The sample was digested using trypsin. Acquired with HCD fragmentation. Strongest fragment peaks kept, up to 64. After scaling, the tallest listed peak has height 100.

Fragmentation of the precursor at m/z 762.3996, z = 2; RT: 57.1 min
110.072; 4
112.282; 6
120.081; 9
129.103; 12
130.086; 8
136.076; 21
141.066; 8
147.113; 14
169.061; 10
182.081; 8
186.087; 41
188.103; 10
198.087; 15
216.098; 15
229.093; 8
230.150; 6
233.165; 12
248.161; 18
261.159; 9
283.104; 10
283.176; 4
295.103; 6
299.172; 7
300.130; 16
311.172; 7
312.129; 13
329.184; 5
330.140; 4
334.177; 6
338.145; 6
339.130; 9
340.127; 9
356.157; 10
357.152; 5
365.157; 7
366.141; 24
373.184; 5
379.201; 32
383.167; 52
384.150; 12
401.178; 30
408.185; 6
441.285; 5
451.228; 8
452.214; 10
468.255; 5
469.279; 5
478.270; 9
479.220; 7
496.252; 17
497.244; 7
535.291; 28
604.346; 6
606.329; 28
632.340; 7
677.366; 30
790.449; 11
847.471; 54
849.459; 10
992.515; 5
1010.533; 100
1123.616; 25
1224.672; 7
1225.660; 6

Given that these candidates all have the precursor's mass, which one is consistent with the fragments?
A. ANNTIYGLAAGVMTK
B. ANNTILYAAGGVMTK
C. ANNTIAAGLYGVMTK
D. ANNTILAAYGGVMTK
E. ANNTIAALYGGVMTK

Choice A, ANNTIYGLAAGVMTK. The b and y ion matches total 15 for A, 11 for B, 11 for C, 11 for D and 11 for E.

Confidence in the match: high
Fragment assignments:
129.10: y(1)-H2O
130.09: y(1)-NH3
136.08: immonium Y
147.11: y(1)
169.06: b(2)-NH3
186.09: b(2)
188.10: int NT-CO
198.09: int NT-H2O
216.10: int NT
229.09: int NN
230.15: y(2)-H2O
248.16: y(2)
283.10: b(3)-NH3
299.17: int AAGV
300.13: b(3)
311.17: int NTI-H2O
312.13: int NNT-H2O
329.18: int NTI
330.14: int NNT
334.18: int IYG
373.18: a(4)
379.20: y(3)
383.17: b(4)-H2O
384.15: b(4)-NH3
401.18: b(4)
478.27: y(4)
496.25: b(5)-H2O
535.29: y(5)
606.33: y(6)
677.37: y(7)
790.45: y(8)
847.47: y(9)
992.52: y(10)-H2O
1010.53: y(10)
1123.62: y(11)
1224.67: y(12)